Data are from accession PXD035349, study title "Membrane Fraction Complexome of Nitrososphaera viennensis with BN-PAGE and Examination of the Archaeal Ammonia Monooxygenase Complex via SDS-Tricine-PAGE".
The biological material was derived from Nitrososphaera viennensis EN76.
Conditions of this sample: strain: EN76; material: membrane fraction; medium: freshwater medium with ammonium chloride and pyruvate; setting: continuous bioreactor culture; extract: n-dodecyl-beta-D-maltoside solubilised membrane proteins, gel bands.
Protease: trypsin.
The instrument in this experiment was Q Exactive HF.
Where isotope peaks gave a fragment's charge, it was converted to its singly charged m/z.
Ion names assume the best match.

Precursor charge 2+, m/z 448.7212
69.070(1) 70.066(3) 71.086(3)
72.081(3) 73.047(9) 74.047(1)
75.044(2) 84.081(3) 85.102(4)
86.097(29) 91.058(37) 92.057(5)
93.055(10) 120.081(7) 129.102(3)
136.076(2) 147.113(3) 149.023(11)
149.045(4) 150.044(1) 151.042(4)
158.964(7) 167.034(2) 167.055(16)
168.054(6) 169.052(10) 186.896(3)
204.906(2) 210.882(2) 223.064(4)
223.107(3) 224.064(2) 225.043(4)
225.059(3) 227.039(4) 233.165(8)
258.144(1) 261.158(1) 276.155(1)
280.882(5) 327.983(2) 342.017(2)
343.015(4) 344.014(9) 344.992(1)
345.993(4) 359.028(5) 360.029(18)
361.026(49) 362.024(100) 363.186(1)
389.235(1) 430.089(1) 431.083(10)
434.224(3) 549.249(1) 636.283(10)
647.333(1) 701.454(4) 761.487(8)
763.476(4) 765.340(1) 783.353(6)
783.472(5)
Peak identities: y1 = 147.113, y2 = 276.155, y3 = 363.186, y4 = 434.224, y5 = 549.249, y6 = 636.283, y7 = 783.353, b2 = 261.158, y1-18 = 129.102, y2-18 = 258.144, y7-18 = 765.340, a2 = 233.165, Imm-K-17 = 84.081, Imm-L/I = 86.097, Imm-F = 120.081
Candidates:
1) IFSDASEK (99%)
Formula: C39H61N9O15
Monoisotopic mass: 895.4287 Da
Intensity explained: 17%
Bond coverage: 7 of 7
Organism: Nitrososphaera viennensis
Order not fixed by the main ion series: none